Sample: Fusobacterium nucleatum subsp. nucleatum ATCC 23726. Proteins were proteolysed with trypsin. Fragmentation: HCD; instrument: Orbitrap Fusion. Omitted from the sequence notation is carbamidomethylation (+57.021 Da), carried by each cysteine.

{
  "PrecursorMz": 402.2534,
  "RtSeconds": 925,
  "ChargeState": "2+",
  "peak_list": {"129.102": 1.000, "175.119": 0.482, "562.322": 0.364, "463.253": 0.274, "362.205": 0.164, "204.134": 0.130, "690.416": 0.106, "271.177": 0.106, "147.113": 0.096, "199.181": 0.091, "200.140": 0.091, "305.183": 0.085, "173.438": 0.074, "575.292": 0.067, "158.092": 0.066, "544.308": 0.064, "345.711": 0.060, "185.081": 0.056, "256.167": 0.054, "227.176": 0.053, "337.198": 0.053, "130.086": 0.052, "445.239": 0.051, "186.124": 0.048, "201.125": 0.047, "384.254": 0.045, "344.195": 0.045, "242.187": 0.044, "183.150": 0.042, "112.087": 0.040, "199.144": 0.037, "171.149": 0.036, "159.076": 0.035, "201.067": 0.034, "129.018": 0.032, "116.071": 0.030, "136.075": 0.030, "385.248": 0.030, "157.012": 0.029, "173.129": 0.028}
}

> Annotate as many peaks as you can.
m/z 147.113: y1 +K
m/z 204.134: y2 +G
m/z 305.183: y3 +T
m/z 362.205: y4 +G
m/z 463.253: y5 +T
m/z 562.322: y6 +V
m/z 690.416: y7 +K
m/z 345.711: y7²⁺
m/z 242.187: b2 +IK
m/z 129.102: y1-H2O
m/z 130.086: y1-NH3
m/z 186.124: y2-H2O
m/z 344.195: y4-H2O
m/z 445.239: y5-H2O
m/z 544.308: y6-H2O
m/z 337.198: y7-NH3²⁺

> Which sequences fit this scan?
{"IKVTGTGK": "almost certain, 99%"}

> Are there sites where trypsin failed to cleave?
The peptide has 1, after K2.

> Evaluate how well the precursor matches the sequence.
The calculated m/z is 402.2529, so the error is +1.2 ppm.

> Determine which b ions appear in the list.
b2.